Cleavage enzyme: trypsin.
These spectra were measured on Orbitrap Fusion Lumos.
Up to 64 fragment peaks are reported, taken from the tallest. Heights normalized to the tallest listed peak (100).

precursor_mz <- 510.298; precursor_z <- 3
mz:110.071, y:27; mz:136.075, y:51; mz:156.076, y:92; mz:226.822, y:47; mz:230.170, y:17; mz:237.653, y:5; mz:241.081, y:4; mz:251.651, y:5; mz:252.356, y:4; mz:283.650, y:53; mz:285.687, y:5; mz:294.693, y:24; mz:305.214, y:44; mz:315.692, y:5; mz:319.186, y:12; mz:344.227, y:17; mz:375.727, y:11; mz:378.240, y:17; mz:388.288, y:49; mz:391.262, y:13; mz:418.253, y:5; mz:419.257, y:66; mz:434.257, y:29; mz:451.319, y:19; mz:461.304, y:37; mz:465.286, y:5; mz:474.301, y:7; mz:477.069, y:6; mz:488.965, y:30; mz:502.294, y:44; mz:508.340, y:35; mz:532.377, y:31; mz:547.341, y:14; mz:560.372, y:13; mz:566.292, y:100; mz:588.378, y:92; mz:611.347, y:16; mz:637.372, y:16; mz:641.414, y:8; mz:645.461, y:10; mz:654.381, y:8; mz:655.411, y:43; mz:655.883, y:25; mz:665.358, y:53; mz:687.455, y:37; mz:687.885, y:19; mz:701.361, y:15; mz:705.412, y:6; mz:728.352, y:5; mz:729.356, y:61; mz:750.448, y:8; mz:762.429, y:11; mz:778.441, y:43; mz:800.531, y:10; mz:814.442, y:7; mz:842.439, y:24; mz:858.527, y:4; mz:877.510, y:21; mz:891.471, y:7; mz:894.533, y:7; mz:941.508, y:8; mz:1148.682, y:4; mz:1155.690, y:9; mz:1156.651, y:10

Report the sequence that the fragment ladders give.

For the precursor at m/z 510.298 in charge state 3+, the neutral mass is 1527.872 Da.

y ladder as read from the C-terminus, with water plus a proton (19.018) as the base:
y1 156.076: +137.058 = H
y2 588.378: +432.302 = K(+304.21)
y4 800.531: +212.153 = a gap that fits L/I + V (order open)
Gap from the last y ion to MH+: 728.35 = an unresolved gap

b fragments, read from the N-terminus, starting with one proton (1.007):
b1 419.257: +418.250 = N with the terminal +304.21
b2 566.292: +147.035 = M(+15.99)
b3 729.356: +163.064 = Y
b4 842.439: +113.083 = L/I
b5 941.508: +99.069 = V
The whole peptide (MH+ - H2O) lies 569.36 above the last b ion, matching a gap that fits H + K(+304.21) (order open)

Assigned peptide [TMTpro]-NM[Oxidation]YIVK[TMTpro]H, theoretical mass 1527.873 Da. The mass differences alone cannot distinguish L from I.

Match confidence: 99%
Annotation: 566.292 b2 | 156.076 y1 | 588.378 y2 | 419.257 b1 | 729.356 b3 | 665.358 b3-CH4SO | 136.075 imm(Y) | 502.294 b2-CH4SO | 305.214 cleaved tag | 778.441 b4-CH4SO | 532.377 VK[TMTpro] internal | 488.965 p-CH4SO^3 | 110.071 imm(H) | 842.439 b4 | 294.693 y2^2 | 877.510 b5-CH4SO | 344.227 y3^2 | 701.361 a3 | 391.262 a1 | 645.461 IVK[TMTpro] internal | 800.531 y4 | 941.508 b5 | 814.442 a4